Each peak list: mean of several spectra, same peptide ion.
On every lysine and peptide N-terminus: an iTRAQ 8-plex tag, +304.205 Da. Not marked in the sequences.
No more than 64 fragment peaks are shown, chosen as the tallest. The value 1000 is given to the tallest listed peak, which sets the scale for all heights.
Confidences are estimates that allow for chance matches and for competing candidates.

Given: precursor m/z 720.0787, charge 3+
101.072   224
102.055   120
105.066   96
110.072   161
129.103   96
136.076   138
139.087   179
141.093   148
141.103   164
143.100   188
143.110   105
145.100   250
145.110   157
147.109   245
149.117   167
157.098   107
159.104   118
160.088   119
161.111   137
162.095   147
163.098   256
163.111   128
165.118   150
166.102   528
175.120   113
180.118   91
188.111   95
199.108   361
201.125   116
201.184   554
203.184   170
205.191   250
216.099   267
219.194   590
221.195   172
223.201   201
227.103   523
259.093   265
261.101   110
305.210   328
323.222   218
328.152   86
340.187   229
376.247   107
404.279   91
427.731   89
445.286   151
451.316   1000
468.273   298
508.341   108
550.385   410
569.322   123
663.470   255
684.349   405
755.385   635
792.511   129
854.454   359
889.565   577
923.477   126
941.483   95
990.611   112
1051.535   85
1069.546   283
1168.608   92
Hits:
* YTN[Deamidated]AVSQVTPELVK (0.99)
Modified residues: deamidation on N3 | Theoretical neutral mass: 2157.2143 Da | Share of listed intensity explained: 43% | Bond coverage: 13 of 13 | From protein: Outer membrane protein Slp (slp, P37194) | Species: Escherichia coli
Labelled peaks: imm. Q (101.07); imm. E (102.06); imm. Y (136.08); cleaved tag (305.21); int(TPE) (328.15); int(PEL) (340.19); y5^2 (445.29); y1 (451.32); b1 (468.27); y2 (550.39); b2 (569.32); y3 (663.47); b3 (684.35); b4 (755.39); y4 (792.51); b5 (854.45); y5 (889.57); b6-H2O (923.48); b6 (941.48); y6 (990.61); b7-H2O (1051.54); b7 (1069.55); b8 (1168.61)

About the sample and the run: Organism: Escherichia coli. The spectra were recorded with HCD fragmentation.